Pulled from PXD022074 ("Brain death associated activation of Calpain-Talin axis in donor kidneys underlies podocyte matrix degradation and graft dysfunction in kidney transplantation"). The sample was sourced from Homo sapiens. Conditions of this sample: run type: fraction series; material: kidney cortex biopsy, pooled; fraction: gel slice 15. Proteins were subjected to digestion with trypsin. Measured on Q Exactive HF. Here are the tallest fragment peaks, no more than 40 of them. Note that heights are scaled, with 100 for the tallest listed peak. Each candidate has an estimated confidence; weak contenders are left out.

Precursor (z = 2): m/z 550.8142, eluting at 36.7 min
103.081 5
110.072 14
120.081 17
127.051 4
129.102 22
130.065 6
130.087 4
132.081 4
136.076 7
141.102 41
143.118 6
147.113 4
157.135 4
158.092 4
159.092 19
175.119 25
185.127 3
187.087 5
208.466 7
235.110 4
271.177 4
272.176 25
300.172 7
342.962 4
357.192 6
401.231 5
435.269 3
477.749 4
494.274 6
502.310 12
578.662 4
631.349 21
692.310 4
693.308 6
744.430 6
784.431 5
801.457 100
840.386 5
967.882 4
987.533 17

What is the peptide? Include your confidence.
LWGLEAQKR
Estimated confidence: secure, 99%
Runners-up: none

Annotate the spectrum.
[(158.09, "y1-NH3"), (159.09, "imm. W"), (175.12, "y1"), (272.18, "a2"), (300.17, "b2"), (357.19, "b3"), (401.23, "y7(2+)"), (494.27, "y8(2+)"), (502.31, "y4"), (631.35, "y5"), (744.43, "y6"), (784.43, "y7-NH3"), (801.46, "y7"), (987.53, "y8")]

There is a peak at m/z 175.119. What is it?
m/z 175.119 is labelled y1, which refers to the last residue (R), charge 1+.

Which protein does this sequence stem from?
SUMO-activating enzyme subunit 1 (SAE1, Q9UBE0), residues 25 to 33.